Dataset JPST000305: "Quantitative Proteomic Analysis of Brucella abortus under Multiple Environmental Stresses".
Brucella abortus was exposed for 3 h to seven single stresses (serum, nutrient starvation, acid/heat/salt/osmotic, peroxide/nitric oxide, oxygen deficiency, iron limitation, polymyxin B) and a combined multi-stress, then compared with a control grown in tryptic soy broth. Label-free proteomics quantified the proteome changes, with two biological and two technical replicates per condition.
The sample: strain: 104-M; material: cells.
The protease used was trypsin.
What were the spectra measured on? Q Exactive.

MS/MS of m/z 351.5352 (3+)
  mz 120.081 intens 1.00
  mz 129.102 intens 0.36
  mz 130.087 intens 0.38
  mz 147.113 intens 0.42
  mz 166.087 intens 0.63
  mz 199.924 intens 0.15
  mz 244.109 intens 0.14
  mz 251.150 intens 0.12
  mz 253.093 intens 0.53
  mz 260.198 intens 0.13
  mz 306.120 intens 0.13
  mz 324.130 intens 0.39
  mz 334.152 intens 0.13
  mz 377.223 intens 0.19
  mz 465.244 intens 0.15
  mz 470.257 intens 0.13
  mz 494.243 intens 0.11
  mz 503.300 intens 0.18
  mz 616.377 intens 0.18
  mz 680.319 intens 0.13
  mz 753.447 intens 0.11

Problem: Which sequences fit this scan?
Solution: IGEHLGWLK
Est. probability: 99%

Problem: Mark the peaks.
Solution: y1 (147.113) | y2 (260.198) | y4 (503.300) | y5 (616.377) | y6 (753.447) | y6^2 (377.223) | y8^2 (470.257) | y1-H2O (129.102) | y1-NH3 (130.087) | int GEH-H2O (306.120) | int GEH (324.130)

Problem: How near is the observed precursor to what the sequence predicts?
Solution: Error in ppm: +2.2 (calculated m/z 351.5344).

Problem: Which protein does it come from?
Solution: Hypothetical membrane protein (BruAb1_1184, Q57CW2), residues 194 to 202.